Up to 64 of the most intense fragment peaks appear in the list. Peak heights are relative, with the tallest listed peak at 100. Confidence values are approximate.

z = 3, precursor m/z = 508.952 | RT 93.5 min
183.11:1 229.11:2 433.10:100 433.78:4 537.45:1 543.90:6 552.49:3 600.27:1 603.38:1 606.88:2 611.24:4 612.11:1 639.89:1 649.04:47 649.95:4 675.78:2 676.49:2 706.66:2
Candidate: LDPLIGREDVIER
Confidence: near certain, 99%
Other contenders: none
Mods: none
Elemental formula: C66H113N19O22
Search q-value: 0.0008
Protein match: ATP-dependent Clp protease ATP-binding subunit ClpA (clpA, A0A150WU92)
Location: 198-210
Taxon: Bdellovibrio bacteriovorus
Precursor neutral mass: 1523.834 Da
Residues the ladder does not order: P3-L4, G6-I11
Peak labels: 543.90: y9^2+, 649.04: y11^2+, 433.10: y11^3+, 706.66: y12^2+, 229.11: b2, 552.49: b5, 611.24: b11^2+, 675.78: b12^2+

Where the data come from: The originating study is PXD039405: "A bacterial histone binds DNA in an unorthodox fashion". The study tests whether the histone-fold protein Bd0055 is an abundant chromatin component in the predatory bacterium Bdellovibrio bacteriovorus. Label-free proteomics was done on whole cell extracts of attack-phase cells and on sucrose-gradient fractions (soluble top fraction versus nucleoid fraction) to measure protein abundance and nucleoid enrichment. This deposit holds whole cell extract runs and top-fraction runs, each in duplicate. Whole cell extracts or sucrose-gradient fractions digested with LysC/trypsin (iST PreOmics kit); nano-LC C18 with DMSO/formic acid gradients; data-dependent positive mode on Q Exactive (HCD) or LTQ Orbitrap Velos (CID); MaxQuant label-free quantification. Sample conditions: organism: Bdellovibrio bacteriovorus; material: cells; extract: sucrose gradient top fraction (soluble cytosolic proteins); method: LTQ Orbitrap Velos, CID, 120 min stepped gradient. The peptides result from digestion with trypsin. Fragment ions were generated by CID. Fragment masses are of low resolution, good to about 0.5 m/z.